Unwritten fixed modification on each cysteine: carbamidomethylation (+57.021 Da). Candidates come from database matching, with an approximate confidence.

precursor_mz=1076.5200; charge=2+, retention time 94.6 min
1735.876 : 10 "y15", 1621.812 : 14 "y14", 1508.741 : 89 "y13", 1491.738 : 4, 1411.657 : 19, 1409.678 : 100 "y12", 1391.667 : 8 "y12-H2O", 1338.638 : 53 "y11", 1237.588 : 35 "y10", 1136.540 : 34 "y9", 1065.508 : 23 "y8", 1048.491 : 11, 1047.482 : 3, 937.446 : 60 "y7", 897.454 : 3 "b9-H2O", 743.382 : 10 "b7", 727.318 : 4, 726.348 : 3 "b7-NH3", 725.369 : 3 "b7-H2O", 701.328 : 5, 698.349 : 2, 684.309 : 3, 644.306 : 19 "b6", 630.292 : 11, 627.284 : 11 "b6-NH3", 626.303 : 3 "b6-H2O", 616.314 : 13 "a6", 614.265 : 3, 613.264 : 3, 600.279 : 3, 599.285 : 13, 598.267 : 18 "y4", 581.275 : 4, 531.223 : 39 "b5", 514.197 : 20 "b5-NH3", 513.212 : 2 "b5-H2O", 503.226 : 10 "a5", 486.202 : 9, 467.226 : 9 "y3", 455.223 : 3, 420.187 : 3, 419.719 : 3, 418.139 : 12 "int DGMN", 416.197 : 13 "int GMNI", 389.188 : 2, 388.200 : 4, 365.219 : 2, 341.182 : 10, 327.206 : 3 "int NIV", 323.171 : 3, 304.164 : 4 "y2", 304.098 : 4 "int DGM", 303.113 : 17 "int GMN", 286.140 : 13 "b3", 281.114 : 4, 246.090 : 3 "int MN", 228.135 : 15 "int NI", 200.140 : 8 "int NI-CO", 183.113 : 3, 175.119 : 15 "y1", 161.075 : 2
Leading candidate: LDGMNIVATTAQPIEMYER 99%
Mods: none; Chemical formula: C92H150N24O31S2; Calculated monoisotopic mass: 2151.0340 Da; Precursor error: -4.0 ppm; Share of listed intensity explained: 84%; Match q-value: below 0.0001; Source protein: TonB-dependent siderophore receptor (Pden_3029, A1B6G8); Residues: 126-144; Species: Paracoccus denitrificans; Neutral mass: 2151.025 Da; Order not fixed by the main ion series: L1-G3, P13-E15

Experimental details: The sample originates from Paracoccus denitrificans PD1222. Sample details: strain: PD1222; material: cells; time: mid-exponential phase; extract: SDS lysate, tryptic peptides (SP3). The protease here was trypsin. Mass spectrometer: Q Exactive.